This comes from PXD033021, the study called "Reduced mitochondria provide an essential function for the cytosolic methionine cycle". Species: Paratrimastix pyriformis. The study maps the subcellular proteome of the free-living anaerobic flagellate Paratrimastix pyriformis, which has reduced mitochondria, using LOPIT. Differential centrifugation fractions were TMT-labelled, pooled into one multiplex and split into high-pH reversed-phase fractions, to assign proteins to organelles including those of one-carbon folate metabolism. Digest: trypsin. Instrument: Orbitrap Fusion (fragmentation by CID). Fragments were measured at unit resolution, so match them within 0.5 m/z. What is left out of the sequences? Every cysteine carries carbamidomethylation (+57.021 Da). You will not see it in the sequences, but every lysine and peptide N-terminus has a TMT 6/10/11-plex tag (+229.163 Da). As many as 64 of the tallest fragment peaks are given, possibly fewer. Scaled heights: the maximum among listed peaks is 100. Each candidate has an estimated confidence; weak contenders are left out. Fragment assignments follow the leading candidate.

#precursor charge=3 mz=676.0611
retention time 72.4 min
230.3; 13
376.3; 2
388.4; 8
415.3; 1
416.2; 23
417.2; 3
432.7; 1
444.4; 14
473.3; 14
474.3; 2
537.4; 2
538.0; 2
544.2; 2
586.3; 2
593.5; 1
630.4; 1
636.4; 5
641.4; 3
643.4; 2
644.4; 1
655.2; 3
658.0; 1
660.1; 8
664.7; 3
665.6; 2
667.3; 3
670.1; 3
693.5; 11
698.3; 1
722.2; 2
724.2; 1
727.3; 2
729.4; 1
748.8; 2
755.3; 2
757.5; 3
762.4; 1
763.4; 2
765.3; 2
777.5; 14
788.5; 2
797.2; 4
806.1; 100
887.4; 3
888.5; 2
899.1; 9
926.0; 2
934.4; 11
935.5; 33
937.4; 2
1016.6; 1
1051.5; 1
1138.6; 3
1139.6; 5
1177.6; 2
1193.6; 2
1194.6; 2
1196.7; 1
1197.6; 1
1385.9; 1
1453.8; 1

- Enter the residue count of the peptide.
  Its length is 13 residues.

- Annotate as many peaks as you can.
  {"473.3": "y2 +PK", "887.4": "y4 +GK", "444.4": "y4²⁺", "636.4": "y8²⁺", "693.5": "y10²⁺ +GG", "757.5": "y11²⁺ +Q", "806.1": "y12²⁺ +P", "416.2": "b1 +W", "641.4": "b3 +PQ", "755.3": "b5 +GG", "1139.6": "b9", "777.5": "b11²⁺ +GK", "797.2": "y12-H2O²⁺", "388.4": "a1", "670.1": "precursor-H2O³⁺", "417.2": "b1 M+1", "474.3": "y2 M+1", "888.5": "y4 M+1"}

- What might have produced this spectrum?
  WPQGGPSAEGKPK
Match confidence: near certain, 99%
Runners-up: none

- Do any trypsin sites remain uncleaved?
  Zero missed sites.

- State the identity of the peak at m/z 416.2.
  Identity of m/z 416.2: b1 - the first residue (W), charge 1+.

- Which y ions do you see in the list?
  y2, y4, y8, y10, y11 and y12.